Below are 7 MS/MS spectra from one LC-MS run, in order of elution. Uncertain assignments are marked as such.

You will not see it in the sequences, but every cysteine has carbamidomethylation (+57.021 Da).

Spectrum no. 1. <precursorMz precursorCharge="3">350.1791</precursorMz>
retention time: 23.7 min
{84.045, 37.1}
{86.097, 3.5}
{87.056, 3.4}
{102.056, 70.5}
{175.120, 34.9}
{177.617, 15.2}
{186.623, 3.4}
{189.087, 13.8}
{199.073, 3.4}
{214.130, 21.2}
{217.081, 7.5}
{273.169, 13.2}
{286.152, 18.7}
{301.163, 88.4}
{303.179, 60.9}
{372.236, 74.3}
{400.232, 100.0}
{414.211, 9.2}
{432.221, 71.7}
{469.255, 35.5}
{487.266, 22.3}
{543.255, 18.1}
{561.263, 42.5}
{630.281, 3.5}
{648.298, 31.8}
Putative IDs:
  RGSVSEEQR selected as M+1 - 0.99
Calculated mass: 1046.5105 Da; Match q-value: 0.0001; Protein match: DUF469 domain-containing protein (PP_2099, Q88L36); Observed mass: 1047.515 Da (M+1 peak)
Assigned peaks:
m/z 175.12: y1
m/z 303.18: y2
m/z 432.22: y3
m/z 561.26: y4
m/z 648.30: y5
m/z 214.13: b2
m/z 301.16: b3
m/z 400.23: b4
m/z 487.27: b5
m/z 286.15: y2-NH3
m/z 414.21: y3-H2O
m/z 543.26: y4-H2O
m/z 630.28: y5-H2O
m/z 469.26: b5-H2O
m/z 273.17: a3
m/z 372.24: a4
m/z 189.09: int SE-CO
m/z 199.07: int SE-H2O
m/z 217.08: int SE
m/z 84.05: E-H2O immonium
m/z 102.06: E immonium

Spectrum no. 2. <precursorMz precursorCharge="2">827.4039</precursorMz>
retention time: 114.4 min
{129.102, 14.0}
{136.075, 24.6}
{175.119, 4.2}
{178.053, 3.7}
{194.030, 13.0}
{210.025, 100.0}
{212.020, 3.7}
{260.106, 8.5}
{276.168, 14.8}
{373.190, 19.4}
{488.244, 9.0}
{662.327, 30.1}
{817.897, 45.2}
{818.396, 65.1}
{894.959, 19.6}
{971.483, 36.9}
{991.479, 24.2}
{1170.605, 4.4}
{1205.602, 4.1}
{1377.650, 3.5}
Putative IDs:
  QRYVDLMVNEETR selected as M+1 - 0.75
  none of these - 0.25
Observed mass: 1652.793 Da (M+1 peak)
Assigned peaks:
m/z 175.12: y1
m/z 276.17: y2
m/z 991.48: y8
m/z 1205.60: y10
m/z 662.33: b5
m/z 1377.65: b11
m/z 817.90: parent-H2O++
m/z 818.40: parent-NH3++
m/z 136.08: Y immonium

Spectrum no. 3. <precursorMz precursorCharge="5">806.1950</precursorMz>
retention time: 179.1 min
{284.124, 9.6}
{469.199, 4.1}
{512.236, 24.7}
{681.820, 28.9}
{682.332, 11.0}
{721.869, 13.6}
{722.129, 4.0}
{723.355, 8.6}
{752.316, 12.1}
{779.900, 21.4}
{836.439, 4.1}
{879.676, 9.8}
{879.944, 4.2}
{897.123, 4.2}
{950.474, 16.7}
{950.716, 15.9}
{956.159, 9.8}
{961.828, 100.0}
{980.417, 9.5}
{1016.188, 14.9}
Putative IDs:
  IDPDAPNEQYPVGERETVTDQLLEDQVHKNIFMGK selected as M+1 - 0.50
  IDPDAPN(deam)EQYPVGERETVTDQLLEDQVHKNIFMGK - 0.05
  none of these - 0.45
The extra dalton could be deamidation or an isotope peak.
Observed mass: 4025.939 Da (M+1 peak)
Assigned peaks, taking the likeliest candidate:
m/z 723.36: y12++
m/z 779.90: y13++
m/z 836.44: y14++
m/z 961.83: y25+++
m/z 1016.19: y26+++
m/z 512.24: b5
m/z 980.42: b9
m/z 284.12: int PDA
m/z 469.20: int PNEQ

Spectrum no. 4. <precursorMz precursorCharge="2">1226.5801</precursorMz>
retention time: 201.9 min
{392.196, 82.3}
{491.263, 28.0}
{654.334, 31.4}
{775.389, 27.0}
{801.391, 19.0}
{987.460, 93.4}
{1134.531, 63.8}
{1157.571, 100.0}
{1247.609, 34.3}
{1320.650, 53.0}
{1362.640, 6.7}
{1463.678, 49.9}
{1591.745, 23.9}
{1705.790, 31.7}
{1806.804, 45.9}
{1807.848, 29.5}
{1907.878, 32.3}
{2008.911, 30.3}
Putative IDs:
  VGNTATTTNQTDLFGEFYVGGMK selected as M+1 - 0.98
Calculated mass: 2450.1424 Da; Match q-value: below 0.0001; Protein match: Outer membrane ferric siderophore receptor (PP_0861, Q88PI9); Observed mass: 2451.146 Da (M+1 peak)
Assigned peaks:
m/z 392.20: y4
m/z 491.26: y5
m/z 654.33: y6
m/z 801.39: y7
m/z 987.46: y9
m/z 1134.53: y10
m/z 1247.61: y11
m/z 1362.64: y12
m/z 1463.68: y13
m/z 1591.75: y14
m/z 1705.79: y15
m/z 1907.88: y17
m/z 2008.91: y18

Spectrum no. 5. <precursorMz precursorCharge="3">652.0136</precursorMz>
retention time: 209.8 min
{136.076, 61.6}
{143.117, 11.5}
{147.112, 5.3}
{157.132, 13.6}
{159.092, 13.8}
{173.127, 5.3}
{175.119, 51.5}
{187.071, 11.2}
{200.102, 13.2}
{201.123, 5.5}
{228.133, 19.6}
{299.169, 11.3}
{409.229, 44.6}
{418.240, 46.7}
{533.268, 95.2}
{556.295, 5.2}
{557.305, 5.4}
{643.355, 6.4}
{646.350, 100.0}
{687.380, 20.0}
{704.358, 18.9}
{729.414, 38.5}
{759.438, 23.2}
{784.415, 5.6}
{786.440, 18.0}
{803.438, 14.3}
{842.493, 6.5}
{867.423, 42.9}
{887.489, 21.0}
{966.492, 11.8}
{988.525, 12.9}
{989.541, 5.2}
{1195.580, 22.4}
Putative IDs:
  KLADEFYVTGAIIN(deam)AATR - 0.99
Calculated mass: 1953.0207 Da; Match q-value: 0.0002; Protein match: Tetratricopeptide repeat protein (PP_1787, Q88LY9); Observed mass: 1953.019 Da
Assigned peaks:
m/z 175.12: y1
m/z 418.24: y4
m/z 533.27: y5
m/z 646.35: y6
m/z 759.44: y7
m/z 887.49: y9
m/z 704.36: b6
m/z 867.42: b7
m/z 966.49: b8
m/z 173.13: int VT-CO
m/z 187.07: int AD
m/z 201.12: int VT
m/z 136.08: Y immonium

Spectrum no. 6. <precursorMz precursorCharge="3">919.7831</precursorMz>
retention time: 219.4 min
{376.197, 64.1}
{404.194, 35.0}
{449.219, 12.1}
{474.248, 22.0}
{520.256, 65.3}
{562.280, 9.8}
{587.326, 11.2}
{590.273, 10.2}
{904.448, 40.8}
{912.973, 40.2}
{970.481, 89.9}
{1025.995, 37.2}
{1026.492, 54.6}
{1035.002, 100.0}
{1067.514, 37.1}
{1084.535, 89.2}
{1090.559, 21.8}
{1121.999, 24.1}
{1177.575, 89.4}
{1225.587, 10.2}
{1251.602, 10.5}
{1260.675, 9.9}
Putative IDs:
  GAAGFWVEN(deam)GEIQHAVQEVTIAGNMK - 0.90
Calculated mass: 2756.3228 Da; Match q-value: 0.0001; Protein match: Regulatory protease (pmbA, Q88PA8); Observed mass: 2756.327 Da
Assigned peaks:
m/z 449.22: y4
m/z 520.26: y5
m/z 1090.56: y10
m/z 1260.68: y12
m/z 912.97: y17++
m/z 970.48: y18++
m/z 1035.00: y19++
m/z 1084.54: y20++
m/z 1177.58: y21++
m/z 404.19: b5
m/z 590.27: b6
m/z 904.45: y17-NH3++
m/z 1026.00: y19-H2O++
m/z 1026.49: y19-NH3++
m/z 376.20: a5
m/z 562.28: a6

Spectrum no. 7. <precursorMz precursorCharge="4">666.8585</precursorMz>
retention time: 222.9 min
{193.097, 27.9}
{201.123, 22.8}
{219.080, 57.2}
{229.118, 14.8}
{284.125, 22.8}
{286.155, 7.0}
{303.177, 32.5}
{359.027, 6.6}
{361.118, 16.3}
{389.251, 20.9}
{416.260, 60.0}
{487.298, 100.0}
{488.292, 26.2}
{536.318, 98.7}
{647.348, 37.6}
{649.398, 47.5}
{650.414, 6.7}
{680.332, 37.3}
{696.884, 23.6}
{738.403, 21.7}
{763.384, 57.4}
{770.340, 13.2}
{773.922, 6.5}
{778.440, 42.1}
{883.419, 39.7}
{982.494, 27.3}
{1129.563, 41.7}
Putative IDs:
  KLSAQWEHTLVVTATGYEIFTLR selected as M+1 - 0.90
Calculated mass: 2662.4119 Da; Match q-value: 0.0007; Protein match: Methionine aminopeptidase (map, Q88MI1); Observed mass: 2663.405 Da (M+1 peak)
Assigned peaks:
m/z 389.25: y3
m/z 536.32: y4
m/z 649.40: y5
m/z 778.44: y6
m/z 647.35: b11++
m/z 696.88: b12++
m/z 738.40: b13-H2O++
m/z 773.92: b14-H2O++
m/z 1129.56: b20-NH3++

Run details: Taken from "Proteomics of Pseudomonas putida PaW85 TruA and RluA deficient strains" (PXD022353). Sample species: Pseudomonas putida KT2440. Sample details: strain: PaW85 (KT2440 isogenic); material: whole cells; genotype: truA deletion; medium: M9 glucose + casamino acids; time: mid-log phase. The protease here was trypsin. Run on LTQ Orbitrap XL.